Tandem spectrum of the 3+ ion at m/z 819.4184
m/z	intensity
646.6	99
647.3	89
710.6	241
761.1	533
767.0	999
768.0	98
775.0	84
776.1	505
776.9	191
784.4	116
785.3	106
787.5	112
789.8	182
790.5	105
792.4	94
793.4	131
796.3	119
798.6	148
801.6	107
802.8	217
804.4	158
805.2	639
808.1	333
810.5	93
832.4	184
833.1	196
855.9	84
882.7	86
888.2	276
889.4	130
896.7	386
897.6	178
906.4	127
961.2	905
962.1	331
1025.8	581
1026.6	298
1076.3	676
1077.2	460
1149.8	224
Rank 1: ASFTEEQLMQNMTTLLETIKK (prob. 0.90)
Calculated monoisotopic mass: 2455.2338 Da | Intensity explained: 48% | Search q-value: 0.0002 | Protein: Large ribosomal subunit protein uL1 (rplA, A0AAC9W2D1) | Precursor neutral mass: 2455.233 Da
Peak identities: 646.6 y11++, 710.6 y12++, 767.0 y19+++ or y13-H2O++, 776.1 y13++, 793.4 b7+, 832.4 y14++, 896.7 y15++, 906.4 b8+, 961.2 y16++, 1025.8 y17++, 1076.3 y18++, 1149.8 y19++

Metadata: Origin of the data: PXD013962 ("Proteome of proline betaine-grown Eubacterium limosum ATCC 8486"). The biological material was derived from Eubacterium limosum. Recorded for this sample: strain: ATCC 8486; material: cells; medium: defined medium with 50 mM proline betaine; treatment: growth substrate proline betaine. The peptides result from digestion with trypsin. Acquisition was done on Orbitrap Fusion. Fragment tolerance: 0.5 m/z.